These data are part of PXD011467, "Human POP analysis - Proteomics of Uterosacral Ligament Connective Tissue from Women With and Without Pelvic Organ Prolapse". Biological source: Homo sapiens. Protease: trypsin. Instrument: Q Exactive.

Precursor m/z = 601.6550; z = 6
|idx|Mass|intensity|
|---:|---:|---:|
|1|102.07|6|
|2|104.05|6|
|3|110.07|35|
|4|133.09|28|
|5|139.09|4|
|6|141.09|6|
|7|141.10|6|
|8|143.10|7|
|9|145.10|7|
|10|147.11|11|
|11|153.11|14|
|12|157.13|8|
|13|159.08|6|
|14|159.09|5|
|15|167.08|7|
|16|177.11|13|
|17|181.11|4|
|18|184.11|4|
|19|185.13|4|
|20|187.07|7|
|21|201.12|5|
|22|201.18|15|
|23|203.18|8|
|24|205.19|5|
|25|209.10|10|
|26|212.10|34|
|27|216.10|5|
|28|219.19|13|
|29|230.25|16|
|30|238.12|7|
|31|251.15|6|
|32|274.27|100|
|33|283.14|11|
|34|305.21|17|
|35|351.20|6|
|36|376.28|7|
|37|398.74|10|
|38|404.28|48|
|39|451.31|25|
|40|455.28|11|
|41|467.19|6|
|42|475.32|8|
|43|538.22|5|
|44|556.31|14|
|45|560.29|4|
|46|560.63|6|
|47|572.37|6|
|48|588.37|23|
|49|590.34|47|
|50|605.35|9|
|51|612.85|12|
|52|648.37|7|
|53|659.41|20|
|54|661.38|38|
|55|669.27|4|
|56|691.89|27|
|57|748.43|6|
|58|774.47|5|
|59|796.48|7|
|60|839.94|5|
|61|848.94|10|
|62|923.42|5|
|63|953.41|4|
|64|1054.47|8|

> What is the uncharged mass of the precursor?
3603.886 Da, from (m/z − 1.00728) × 6.

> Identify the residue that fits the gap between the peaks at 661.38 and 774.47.
The spacing comes out at 113.09. That corresponds to leucine or isoleucine (L/I), residue mass 113.08.

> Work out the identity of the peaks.
451.31,y(1)
588.37,y(2)
659.41,y(3)
796.48,y(4)
398.74,y(4)++
455.28,y(5)++
556.31,y(7)++
612.85,y(8)++
648.37,y(9)++
691.89,y(10)++
748.43,y(11)++
404.28,b(1)
475.32,b(2)
590.34,b(3)
661.38,b(4)
774.47,b(5)
848.94,b(14)++
839.94,b(14)-H2O++
376.28,a(1)
157.13,AL-CO internal
159.08,SA internal
181.11,AH-CO internal
184.11,PN-CO internal
185.13,AL internal
187.07,AD internal
201.12,LS internal
209.10,AH internal
212.10,PN internal
216.10,TN internal
251.15,LH internal
283.14,PNA internal
467.19,HVDD internal
104.05,M immonium
110.07,H immonium
305.21,tag ion

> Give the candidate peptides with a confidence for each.
[+304.2054]-VADALTNAVAHVDDMPNALSALSDLHAHK[+304.2054] 99%

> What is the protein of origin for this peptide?
Hemoglobin subunit alpha (HBA1, P69905), residues 63 to 91.

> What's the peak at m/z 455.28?
m/z 455.28 corresponds to y(5)++, i.e. the last 5 residues (LHAHK), charge 2+.